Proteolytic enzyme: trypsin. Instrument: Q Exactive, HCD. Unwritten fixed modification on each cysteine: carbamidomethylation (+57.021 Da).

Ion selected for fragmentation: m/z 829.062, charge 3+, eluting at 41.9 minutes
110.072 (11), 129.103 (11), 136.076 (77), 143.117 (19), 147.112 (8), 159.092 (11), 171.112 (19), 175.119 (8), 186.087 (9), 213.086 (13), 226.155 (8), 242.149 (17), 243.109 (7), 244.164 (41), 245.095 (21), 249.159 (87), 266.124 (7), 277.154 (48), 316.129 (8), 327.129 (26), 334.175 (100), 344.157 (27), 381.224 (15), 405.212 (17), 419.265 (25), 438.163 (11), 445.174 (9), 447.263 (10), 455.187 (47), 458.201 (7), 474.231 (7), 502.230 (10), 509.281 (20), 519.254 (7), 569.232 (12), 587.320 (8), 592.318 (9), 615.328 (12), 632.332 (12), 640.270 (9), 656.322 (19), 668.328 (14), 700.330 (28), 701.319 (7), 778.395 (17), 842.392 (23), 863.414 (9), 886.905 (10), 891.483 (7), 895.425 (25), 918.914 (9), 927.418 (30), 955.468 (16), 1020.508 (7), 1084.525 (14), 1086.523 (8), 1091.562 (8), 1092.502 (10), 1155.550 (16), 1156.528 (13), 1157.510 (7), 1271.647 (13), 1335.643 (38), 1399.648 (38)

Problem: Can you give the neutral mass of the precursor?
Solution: 2484.164 Da, the result of (m/z minus 1.00728) times 3.

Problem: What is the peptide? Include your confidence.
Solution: LYGIANPDNQPM(ox)AELWM(ox)GAHPK (99%)

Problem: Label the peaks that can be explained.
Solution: Imm-H at 110.072; y(1)-H2O at 129.103; Imm-Y at 136.076; internal GI-CO at 143.117; y(1) at 147.112; Imm-W at 159.092; internal GI at 171.112; internal AN at 186.087; internal PD at 213.086; y(2)-H2O at 226.155; internal GIA at 242.149; internal NQ at 243.109; y(2) at 244.164; internal PM(ox) at 245.095; a(2) at 249.159; internal GAH at 266.124; b(2) at 277.154; internal NPD at 327.129; b(3) at 334.175; y(3) at 381.224; internal YGIA at 405.212; a(4) at 419.265; internal PM(ox)AE at 445.174; b(4) at 447.263; internal PDNQ at 455.187; y(5) at 509.281; y(6)-CH4SO at 592.318; b(6) at 632.332; y(6) at 656.322; y(12)-CH4SO²⁺ at 668.328; y(12)²⁺ at 700.330; y(7)-CH4SO at 778.395; y(7) at 842.392; y(8)-CH4SO at 891.483; y(16)-NH3²⁺ at 918.914; y(16)²⁺ at 927.418; y(8) at 955.468; y(9) at 1084.525; b(10) at 1086.523; y(10)-CH4SO at 1091.562; y(10) at 1155.550; y(12)-CH4SO at 1335.643; y(12) at 1399.648

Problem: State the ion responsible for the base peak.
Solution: The ion at m/z 334.175 is b(3), corresponding to the first 3 residues (LYG), charge 1+.

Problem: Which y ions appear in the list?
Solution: y1, y2, y3, y5, y6, y7, y8, y9, y10, y12 and y16.

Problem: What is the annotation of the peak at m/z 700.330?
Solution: Ion: y(12)²⁺. m/z: 700.330. Corresponds to the last 12 residues (PMAELWMGAHPK), charge 2+.